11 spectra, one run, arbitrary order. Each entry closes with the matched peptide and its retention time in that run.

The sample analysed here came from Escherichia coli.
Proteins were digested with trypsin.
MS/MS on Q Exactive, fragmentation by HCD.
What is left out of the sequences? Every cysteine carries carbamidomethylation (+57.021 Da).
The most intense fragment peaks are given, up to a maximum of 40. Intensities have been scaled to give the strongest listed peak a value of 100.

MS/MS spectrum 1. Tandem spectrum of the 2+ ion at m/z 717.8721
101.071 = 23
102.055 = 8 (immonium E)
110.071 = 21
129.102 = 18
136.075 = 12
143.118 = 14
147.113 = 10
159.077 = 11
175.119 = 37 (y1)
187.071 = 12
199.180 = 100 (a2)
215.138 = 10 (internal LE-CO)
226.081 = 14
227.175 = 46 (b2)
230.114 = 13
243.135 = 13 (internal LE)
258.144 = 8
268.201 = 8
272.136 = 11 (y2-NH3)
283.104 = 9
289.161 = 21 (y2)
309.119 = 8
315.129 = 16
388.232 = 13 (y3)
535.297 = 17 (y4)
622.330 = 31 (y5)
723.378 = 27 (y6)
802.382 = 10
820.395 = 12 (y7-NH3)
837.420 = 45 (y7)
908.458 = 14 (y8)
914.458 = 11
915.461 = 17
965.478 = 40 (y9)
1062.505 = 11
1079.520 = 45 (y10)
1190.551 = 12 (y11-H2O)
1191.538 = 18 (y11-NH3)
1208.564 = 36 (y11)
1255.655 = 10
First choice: LLENGANTSFVNR [near certain]
Retention time: 37.8 min

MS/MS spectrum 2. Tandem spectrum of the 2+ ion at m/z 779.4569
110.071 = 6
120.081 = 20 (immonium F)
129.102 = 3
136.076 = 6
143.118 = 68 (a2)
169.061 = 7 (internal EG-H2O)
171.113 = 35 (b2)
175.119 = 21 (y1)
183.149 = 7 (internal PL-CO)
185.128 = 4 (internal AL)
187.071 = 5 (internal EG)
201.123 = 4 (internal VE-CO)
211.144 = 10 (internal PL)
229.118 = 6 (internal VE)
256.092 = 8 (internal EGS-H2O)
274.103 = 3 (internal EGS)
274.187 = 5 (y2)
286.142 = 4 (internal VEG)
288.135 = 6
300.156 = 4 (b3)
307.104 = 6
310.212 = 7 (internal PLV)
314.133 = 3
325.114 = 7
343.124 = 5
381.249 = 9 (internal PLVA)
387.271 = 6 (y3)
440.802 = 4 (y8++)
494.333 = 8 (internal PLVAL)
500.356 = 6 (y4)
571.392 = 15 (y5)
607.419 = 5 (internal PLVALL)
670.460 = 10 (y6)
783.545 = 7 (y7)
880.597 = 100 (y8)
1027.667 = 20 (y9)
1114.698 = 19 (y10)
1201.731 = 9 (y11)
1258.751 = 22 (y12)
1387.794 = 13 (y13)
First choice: AVEGSSFPLVALLVR [near certain]
Retention time: 78.5 min

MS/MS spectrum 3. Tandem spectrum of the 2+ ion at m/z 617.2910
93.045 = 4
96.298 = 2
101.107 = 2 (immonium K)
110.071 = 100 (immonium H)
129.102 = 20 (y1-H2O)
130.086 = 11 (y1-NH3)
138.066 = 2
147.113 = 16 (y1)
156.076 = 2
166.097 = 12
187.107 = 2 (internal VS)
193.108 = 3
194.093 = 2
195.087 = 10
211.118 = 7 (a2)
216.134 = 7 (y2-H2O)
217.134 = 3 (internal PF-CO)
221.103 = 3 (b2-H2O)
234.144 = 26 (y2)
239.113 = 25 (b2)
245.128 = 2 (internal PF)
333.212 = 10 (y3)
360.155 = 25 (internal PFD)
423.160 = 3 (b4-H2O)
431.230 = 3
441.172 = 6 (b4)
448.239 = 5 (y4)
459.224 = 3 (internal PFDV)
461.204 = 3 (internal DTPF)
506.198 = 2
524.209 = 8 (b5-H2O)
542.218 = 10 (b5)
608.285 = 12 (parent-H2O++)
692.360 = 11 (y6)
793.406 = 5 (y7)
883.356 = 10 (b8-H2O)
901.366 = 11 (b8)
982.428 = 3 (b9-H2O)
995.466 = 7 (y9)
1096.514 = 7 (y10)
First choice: HTSDTPFDVSK [near certain]
Retention time: 24.9 min

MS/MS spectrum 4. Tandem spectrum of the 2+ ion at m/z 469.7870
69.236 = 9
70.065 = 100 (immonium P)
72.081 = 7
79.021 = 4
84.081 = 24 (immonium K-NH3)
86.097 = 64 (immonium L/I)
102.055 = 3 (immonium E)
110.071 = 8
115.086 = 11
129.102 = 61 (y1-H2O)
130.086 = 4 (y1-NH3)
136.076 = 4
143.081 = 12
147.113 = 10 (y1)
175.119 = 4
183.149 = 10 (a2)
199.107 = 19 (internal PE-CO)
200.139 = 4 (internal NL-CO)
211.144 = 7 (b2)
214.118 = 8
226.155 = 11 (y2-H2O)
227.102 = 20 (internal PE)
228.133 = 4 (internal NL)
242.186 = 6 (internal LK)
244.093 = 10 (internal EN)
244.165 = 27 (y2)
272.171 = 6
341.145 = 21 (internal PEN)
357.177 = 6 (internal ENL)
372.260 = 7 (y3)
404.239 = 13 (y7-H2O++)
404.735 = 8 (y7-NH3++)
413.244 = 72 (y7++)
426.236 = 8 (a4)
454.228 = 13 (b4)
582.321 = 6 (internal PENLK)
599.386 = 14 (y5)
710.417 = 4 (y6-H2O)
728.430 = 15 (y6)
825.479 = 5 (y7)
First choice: LPENLKPK [near certain]
Retention time: 20.7 min

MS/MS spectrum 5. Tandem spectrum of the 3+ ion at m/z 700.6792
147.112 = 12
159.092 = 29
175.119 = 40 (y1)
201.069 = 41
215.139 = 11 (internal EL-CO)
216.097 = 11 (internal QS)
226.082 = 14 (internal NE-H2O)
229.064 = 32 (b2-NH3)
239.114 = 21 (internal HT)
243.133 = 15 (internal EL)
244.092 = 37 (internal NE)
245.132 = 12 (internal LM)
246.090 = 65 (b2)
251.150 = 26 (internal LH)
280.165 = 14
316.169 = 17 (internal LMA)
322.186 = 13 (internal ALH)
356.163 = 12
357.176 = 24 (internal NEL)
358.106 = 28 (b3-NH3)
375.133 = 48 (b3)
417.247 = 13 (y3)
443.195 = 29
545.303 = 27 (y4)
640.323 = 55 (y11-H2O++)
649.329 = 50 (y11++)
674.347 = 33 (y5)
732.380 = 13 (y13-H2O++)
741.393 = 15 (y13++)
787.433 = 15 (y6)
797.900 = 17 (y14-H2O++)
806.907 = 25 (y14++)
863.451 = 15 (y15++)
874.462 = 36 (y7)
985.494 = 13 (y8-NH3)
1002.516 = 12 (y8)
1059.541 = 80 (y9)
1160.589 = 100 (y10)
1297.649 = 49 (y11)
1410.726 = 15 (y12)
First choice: MNELMALHTGQSLEQIER [near certain]
Retention time: 53.1 min

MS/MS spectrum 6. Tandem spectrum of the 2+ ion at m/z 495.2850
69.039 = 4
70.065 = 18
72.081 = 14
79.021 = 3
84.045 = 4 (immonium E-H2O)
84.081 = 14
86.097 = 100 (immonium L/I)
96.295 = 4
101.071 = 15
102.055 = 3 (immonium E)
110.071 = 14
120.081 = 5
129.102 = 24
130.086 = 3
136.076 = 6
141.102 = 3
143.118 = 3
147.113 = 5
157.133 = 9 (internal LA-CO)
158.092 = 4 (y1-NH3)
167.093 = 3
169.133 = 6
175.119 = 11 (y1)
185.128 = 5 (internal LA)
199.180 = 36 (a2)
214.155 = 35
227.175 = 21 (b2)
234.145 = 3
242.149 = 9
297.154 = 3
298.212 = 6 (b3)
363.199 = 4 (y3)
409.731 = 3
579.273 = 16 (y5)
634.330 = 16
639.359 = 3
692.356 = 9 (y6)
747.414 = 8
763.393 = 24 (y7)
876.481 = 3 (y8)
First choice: LLALSETSR [near certain]
Retention time: 33.6 min

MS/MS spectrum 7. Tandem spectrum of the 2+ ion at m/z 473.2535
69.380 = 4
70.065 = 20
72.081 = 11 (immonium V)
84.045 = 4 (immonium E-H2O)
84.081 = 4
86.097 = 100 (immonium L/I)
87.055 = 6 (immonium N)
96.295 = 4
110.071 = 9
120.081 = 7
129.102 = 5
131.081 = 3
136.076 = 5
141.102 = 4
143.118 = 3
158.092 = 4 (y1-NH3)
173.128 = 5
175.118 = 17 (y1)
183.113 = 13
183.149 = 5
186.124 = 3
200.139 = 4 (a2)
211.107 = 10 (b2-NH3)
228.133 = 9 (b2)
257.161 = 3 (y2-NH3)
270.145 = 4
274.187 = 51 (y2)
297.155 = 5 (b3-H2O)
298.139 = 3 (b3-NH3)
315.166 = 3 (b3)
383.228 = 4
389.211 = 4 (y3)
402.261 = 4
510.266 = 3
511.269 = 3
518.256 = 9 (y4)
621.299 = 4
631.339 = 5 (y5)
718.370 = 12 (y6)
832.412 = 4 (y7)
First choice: LNSLEDVR [near certain]
Retention time: 28.2 min

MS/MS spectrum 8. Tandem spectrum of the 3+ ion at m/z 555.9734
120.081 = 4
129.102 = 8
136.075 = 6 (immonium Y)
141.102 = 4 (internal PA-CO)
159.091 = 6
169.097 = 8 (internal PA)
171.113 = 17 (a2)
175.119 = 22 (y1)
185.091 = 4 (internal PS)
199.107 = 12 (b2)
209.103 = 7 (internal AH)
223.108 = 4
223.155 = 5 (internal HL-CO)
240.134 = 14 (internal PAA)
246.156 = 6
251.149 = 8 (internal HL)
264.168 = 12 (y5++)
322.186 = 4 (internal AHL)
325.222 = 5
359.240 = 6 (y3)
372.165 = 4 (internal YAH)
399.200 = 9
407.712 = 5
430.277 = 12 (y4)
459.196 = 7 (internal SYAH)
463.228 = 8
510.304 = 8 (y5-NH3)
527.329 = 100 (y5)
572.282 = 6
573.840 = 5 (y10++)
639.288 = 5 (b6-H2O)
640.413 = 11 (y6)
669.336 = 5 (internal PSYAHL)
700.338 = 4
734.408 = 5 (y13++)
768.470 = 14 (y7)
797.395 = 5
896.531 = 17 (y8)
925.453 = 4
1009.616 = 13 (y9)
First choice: TPSYAHLQQIPAAIR [near certain]
Retention time: 42.4 min

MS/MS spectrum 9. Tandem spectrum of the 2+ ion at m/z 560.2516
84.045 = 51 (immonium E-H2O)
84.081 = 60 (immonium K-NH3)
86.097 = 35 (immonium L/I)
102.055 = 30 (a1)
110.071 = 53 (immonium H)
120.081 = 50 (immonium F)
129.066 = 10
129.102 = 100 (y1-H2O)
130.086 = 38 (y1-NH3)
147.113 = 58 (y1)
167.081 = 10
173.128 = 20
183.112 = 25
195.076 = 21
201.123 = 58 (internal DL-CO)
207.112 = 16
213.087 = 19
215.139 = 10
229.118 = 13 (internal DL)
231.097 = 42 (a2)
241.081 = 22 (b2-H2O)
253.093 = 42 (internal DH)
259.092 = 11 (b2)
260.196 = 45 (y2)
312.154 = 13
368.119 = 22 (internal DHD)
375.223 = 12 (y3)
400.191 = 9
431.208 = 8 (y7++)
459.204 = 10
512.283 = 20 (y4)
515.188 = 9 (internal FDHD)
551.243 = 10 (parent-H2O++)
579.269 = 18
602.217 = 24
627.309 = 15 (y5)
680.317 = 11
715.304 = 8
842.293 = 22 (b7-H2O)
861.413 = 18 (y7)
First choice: EESFDHDLK [near certain]
Retention time: 22.7 min

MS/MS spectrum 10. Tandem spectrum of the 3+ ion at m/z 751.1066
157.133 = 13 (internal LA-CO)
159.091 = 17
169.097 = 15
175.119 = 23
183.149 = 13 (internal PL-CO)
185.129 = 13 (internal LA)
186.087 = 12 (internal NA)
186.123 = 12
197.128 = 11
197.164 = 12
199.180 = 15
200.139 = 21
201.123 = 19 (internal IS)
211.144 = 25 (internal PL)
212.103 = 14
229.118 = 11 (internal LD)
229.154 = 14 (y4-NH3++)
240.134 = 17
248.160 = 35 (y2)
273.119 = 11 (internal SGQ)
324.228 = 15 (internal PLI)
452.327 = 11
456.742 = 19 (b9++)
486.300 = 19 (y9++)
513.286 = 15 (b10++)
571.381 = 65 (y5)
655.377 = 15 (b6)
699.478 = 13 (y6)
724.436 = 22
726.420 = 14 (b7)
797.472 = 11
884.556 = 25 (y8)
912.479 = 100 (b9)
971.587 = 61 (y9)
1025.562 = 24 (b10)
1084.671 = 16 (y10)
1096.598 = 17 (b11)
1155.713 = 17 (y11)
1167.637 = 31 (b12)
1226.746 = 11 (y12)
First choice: KLLDNAAADLAAISGQKPLITK [near certain]
Retention time: 62.0 min

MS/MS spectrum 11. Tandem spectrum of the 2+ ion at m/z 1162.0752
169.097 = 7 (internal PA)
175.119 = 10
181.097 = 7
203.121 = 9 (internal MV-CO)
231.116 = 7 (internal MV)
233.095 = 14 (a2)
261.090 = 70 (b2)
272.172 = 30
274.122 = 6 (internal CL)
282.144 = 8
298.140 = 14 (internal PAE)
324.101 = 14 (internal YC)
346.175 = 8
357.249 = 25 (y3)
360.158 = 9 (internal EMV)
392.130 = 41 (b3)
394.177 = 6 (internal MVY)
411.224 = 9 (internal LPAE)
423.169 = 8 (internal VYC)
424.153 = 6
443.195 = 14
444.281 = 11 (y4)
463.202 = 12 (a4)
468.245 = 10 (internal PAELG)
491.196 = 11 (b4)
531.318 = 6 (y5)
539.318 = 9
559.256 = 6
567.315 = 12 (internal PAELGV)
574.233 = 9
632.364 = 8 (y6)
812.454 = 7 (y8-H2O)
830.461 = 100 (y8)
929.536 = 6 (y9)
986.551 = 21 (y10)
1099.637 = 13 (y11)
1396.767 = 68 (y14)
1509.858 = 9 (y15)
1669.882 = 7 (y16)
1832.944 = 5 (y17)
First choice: MEMVYCLPAELGVPTTSSPLK [near certain]
Retention time: 76.4 min